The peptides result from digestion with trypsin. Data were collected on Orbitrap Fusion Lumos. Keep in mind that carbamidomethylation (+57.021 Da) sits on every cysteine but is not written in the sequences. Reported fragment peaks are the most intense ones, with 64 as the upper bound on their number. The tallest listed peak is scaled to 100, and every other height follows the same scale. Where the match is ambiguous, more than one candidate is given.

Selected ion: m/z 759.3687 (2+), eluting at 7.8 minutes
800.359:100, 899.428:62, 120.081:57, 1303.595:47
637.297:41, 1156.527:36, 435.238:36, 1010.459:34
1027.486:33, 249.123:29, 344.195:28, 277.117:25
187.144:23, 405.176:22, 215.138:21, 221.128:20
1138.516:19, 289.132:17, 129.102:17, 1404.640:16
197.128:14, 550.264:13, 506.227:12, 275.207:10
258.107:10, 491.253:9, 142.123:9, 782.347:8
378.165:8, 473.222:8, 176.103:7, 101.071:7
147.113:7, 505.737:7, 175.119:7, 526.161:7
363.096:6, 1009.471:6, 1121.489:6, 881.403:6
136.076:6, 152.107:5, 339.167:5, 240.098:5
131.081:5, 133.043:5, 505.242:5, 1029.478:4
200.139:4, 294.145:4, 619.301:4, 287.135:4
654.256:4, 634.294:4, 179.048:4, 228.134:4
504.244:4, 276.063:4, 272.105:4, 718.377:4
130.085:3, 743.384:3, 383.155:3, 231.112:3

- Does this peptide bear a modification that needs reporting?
  No modification to report.

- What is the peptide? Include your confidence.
  LTFEQVYSDCKK
How sure: 0.99

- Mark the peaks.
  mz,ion
800.359,y6+
899.428,y7+
120.081,F immonium
1303.595,y10+
637.297,y5+
1156.527,y9+
435.238,y3+
1010.459,y8-NH3+
1027.486,y8+
249.123,int TF
344.195,b3-H2O+
277.117,int FE
187.144,a2+
405.176,int FEQ
215.138,b2+
221.128,int TF-CO
1138.516,y9-H2O+
289.132,int CK
129.102,y1-H2O+
1404.640,y11+
197.128,b2-H2O+
550.264,y4+
506.227,int TFEQ
275.207,y2+
258.107,int EQ
491.253,b4+
782.347,y6-H2O+
378.165,int TFE
101.071,Q immonium
147.113,y1+
505.737,y8-NH3++
526.161,int YSDC
363.096,int SDC
1009.471,y8-H2O+
136.076,Y immonium
240.098,int EQ-H2O
133.043,C(cam) immonium
505.242,y8-H2O++
200.139,int QV-CO
619.301,b5+
228.134,int QV
504.244,int FEQV
276.063,int DC
718.377,b6+
130.085,y1-NH3+
231.112,int TF-H2O

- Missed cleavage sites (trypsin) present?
  1, after K11.